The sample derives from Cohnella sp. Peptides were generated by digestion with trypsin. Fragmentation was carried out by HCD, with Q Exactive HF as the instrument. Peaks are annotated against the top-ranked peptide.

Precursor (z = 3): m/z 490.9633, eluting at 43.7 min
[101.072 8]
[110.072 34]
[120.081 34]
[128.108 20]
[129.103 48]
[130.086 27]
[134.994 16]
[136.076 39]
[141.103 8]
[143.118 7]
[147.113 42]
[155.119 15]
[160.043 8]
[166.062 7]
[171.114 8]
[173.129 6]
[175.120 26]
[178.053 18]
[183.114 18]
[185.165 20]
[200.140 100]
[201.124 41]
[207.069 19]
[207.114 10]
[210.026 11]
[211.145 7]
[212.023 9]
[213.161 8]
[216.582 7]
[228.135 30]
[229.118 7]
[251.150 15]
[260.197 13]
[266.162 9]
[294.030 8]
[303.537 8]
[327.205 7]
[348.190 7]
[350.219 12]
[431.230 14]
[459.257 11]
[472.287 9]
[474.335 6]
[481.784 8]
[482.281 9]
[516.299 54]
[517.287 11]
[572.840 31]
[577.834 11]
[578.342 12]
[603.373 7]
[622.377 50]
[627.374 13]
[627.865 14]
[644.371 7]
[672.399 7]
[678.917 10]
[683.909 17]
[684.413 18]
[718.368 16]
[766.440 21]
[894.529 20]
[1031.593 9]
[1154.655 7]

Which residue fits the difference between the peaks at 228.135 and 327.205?
A residue mass of 99.068, that of valine (V), matches the observed gap of 99.070.

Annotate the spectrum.
y1	147.113
y2	260.197
y4	474.335
y5	603.373
y6	766.440
y7	894.529
y8	1031.593
y8++	516.299
y9++	572.840
y10++	622.377
y11++	678.917
b2	228.135
b3	327.205
y1-H2O	129.103
y1-NH3	130.086
a2	200.140
LV-CO internal	185.165
LV internal	213.161
IH internal	251.150
HK internal	266.162
VIH internal	350.219
H immonium	110.072
Y immonium	136.076

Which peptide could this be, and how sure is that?
NLVIHKYETLLK - high, 99%

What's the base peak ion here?
m/z 200.140 = a2; the first 2 residues (NL), charge 1+, minus CO.

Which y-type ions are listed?
y1, y2, y4, y5, y6, y7, y8, y9, y10 and y11.

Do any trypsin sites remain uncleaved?
1; cleavage was missed after K6.

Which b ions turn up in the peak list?
b2 and b3.